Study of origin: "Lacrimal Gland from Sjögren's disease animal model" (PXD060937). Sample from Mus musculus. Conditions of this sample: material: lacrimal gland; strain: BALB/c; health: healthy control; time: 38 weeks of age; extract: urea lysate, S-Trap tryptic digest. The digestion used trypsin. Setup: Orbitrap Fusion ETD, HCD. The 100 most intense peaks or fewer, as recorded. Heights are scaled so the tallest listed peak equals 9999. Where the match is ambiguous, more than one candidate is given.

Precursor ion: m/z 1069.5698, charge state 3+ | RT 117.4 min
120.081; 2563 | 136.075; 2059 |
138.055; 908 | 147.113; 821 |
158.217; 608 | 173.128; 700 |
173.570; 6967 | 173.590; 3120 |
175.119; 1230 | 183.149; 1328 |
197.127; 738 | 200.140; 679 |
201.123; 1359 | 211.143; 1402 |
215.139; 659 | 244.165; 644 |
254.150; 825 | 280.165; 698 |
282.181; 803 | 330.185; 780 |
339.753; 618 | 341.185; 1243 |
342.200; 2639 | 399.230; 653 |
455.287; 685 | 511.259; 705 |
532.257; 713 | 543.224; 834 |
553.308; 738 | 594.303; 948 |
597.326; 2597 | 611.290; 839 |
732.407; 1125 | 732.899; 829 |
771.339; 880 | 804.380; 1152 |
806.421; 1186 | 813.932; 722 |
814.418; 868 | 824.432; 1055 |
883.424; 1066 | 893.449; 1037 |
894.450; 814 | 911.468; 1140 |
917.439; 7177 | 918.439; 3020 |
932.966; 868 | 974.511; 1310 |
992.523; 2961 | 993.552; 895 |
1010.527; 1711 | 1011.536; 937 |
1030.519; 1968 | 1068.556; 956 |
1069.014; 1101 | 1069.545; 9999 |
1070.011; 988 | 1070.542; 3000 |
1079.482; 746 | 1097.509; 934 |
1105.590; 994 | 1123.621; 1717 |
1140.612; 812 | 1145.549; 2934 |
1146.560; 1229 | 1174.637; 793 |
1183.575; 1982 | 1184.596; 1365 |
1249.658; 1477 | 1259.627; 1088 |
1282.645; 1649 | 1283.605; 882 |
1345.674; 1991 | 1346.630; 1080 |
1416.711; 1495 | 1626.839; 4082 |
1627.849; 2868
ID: EPFHSILSVLSGLTVPIASIDIPSGWDVEK, high, 90%
PTMs: none
Molecular formula: C148H232N34O45
Calculated monoisotopic mass: 3205.6911 Da
Intensity explained: 50%
Source protein: NAD(P)H-hydrate epimerase (Naxe, Q8K4Z3)
Residues: 192-221
Precursor neutral mass: 3205.688 Da
Peak labels: 120.081 = immonium F | 147.113 = y1 | 173.128 = internal SI-CO | 183.149 = internal PI-CO | 197.127 = internal VP | 201.123 = internal SI | 211.143 = internal PI | 215.139 = internal LT | 282.181 = internal PIA | 342.200 = internal IDI | 543.224 = internal PSGWD | 553.308 = b10-H2O 2+ | 597.326 = internal PIASID | 732.407 = b14-H2O 2+ | 806.421 = b7-H2O | 813.932 = y15 2+ | 824.432 = b7 | 893.449 = b8-H2O | 894.450 = b8-H2O iso1 | 911.468 = b8 | 917.439 = y8 | 918.439 = y8 iso1 | 992.523 = b9-H2O | 1010.527 = b9 | 1011.536 = b9 iso1 | 1030.519 = y9 | 1105.590 = b10-H2O | 1123.621 = b10 | 1145.549 = y10 | 1146.560 = y10 iso1 | 1249.658 = b12-H2O | 1345.674 = y12 | 1416.711 = y13 | 1626.839 = y15 | 1627.849 = y15 iso1